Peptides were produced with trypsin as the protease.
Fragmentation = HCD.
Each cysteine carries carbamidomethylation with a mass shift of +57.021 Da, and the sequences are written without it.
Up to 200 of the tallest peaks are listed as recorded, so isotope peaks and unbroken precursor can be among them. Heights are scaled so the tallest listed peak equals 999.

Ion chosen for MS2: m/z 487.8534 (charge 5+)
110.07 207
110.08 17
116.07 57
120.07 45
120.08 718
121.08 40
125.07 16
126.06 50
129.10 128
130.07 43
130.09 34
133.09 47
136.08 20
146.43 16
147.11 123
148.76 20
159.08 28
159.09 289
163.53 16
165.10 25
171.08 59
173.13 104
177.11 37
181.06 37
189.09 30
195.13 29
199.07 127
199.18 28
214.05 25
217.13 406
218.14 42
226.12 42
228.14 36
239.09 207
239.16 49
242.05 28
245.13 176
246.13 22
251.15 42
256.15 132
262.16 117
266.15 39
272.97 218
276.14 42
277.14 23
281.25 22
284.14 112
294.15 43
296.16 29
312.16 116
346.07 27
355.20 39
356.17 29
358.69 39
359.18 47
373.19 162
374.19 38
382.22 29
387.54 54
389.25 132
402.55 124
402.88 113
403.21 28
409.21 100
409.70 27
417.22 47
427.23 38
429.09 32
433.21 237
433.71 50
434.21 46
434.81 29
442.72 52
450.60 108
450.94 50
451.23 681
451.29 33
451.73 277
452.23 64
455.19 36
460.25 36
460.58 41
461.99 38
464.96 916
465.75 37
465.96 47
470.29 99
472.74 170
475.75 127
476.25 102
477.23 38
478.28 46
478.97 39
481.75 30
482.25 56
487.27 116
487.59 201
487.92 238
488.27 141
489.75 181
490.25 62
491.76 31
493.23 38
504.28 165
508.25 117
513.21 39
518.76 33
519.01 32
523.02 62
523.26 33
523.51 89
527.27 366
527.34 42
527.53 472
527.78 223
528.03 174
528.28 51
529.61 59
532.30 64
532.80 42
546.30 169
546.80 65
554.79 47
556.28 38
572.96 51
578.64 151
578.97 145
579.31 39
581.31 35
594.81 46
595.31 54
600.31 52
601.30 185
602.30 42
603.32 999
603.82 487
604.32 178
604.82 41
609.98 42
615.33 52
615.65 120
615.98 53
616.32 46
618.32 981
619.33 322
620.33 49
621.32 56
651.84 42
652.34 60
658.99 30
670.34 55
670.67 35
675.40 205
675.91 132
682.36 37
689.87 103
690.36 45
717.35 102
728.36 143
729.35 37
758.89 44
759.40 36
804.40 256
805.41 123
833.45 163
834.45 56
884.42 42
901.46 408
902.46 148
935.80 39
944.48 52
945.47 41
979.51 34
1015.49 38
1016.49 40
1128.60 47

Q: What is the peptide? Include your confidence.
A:
1. ESLPFQFAHHLLNPWNDNKK (confident, 99%)

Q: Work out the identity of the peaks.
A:
H immonium	110.07
F immonium	120.08
F immonium M+1	121.08
y1-H2O+	129.10
y1-NH3+	130.09
y1+	147.11
W immonium	159.09
a2+	189.09
y3++	195.13
b2-H2O+	199.07
b3-H2O+	312.16
int FAH	356.17
int PFQ	373.19
y3+	389.25
b4-H2O+	409.21
b4+	427.23
y7-NH3++	442.72
y7++	451.23
y7++ M+1	451.73
y7++ M+2	452.23
y11+++	460.25
y11+++ M+1	460.58
int HLLN	478.28
int FAHH	493.23
y4+	504.28
y8++	508.25
int PWND	513.21
y13+++	529.61
b5-H2O+	556.28
y14+++	578.64
y14+++ M+1	578.97
y14+++ M+2	579.31
y5-H2O+	600.31
y5-NH3+	601.30
y5-NH3+ M+1	602.30
y5+	618.32
y5+ M+1	619.33
y5+ M+2	620.33
y15+++	621.32
y16+++	670.34
y16+++ M+1	670.67
y11++	689.87
int PFQFAH	728.36
int PFQFAH M+1	729.35
b13-H2O++	758.89
y6+	804.40
y6+ M+1	805.41
y7-NH3+	884.42
y7+	901.46
y7+ M+1	902.46
y8+	1015.49
y8+ M+1	1016.49
y9+	1128.60

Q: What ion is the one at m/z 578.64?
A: Identity of m/z 578.64: y14+++ - the last 14 residues (FAHHLLNPWNDNKK), charge 3+.

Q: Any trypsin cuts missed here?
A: The number of missed sites is 1: after K19.